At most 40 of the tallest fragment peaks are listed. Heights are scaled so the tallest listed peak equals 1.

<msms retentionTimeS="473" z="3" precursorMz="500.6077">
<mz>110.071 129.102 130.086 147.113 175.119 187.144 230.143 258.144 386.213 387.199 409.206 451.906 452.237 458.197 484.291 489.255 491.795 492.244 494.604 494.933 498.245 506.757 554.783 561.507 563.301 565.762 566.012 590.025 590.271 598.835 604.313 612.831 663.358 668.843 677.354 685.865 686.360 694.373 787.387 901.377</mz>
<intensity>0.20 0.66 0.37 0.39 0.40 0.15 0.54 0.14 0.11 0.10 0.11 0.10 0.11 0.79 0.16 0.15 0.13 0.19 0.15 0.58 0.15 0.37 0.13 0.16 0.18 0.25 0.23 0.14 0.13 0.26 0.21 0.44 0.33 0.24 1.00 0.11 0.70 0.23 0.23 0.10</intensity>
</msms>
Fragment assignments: immonium H = 110.071, y(1)-H2O = 129.102, y(1)-NH3 = 130.086, y(1) = 147.113, y(2)-H2O = 258.144, int(RDIV) = 484.291, precursor-H2O+++ = 494.604, precursor-NH3+++ = 494.933, b(8)-NH3++ = 498.245, b(8)++ = 506.757, b(9)-NH3++ = 554.783, b(9)++ = 563.301, b(10)++ = 612.831, b(11)-NH3++ = 668.843, b(11)++ = 677.354, y(11)++ = 686.360
Candidate peptides: {"KFGRHDRDIVEK": "fairly high, 90%"}
Monoisotopic mass: 1498.8005 Da
Matched intensity: 53%
Source protein: ABC transporter related (Amuc_0055, B2ULB2)
Position in protein: 131-142
Observed mass: 1498.801 Da

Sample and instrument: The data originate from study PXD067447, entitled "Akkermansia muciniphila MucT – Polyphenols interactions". Source species: Akkermansia muciniphila ATCC BAA-835. Sample conditions: strain: MucT (ATCC BAA-835); material: cells; medium: basal medium; treatment: vehicle control; time: 21 h. Proteolysis: trypsin. The spectra come from Orbitrap Exploris 480, and fragmentation was by HCD.